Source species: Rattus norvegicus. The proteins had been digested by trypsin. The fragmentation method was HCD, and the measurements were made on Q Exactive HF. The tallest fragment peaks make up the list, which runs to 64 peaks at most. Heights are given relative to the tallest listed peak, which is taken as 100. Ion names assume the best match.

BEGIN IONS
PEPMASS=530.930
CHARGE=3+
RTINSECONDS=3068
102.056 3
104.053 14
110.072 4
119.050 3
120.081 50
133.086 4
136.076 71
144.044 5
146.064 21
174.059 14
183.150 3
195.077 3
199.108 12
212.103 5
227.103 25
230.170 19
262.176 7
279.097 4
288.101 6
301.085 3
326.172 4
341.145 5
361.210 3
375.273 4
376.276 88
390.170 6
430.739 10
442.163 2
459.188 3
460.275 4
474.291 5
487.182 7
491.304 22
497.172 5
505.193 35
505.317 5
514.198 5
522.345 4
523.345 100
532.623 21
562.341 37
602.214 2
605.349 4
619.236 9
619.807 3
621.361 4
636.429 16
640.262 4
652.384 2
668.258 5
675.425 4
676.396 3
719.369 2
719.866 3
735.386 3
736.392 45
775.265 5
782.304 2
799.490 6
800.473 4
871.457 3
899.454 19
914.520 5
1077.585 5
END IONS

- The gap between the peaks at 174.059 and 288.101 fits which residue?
  Observed difference: 114.042. Matching residue: asparagine (N). Residue mass: 114.043.

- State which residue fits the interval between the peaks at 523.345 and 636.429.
  That is a gap of 113.084, so it matches leucine or isoleucine (L/I) (residue mass 113.084).

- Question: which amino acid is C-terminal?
  Lysine (K)

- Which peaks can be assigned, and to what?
  376.276	y1 +K[TMT6plex]
523.345	y2 +F
262.176	y2++
636.429	y3 +L
799.490	y4 +Y
914.520	y5 +D
1077.585	y6 +Y
174.059	b1 +[Acetyl]-M
288.101	b2 +N
514.198	b4 +PE
497.172	b4-NH3
775.265	b6-NH3
146.064	a1
199.108	internal-PE-CO
212.103	internal-NP
227.103	internal-PE
279.097	internal-YD
341.145	internal-NPE
442.163	internal-YDY
505.193	internal-PEYD
668.258	internal-PEYDY
102.056	imm(E)
104.053	imm(M)
120.081	imm(F)
136.076	imm(Y)
230.170	whole tag

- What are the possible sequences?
  [Acetyl]-MNPEYDYLFK[TMT6plex]
Confidence in the match: confident

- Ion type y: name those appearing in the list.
  y1, y2, y3, y4, y5 and y6.

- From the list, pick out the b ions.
  b1, b2 and b4.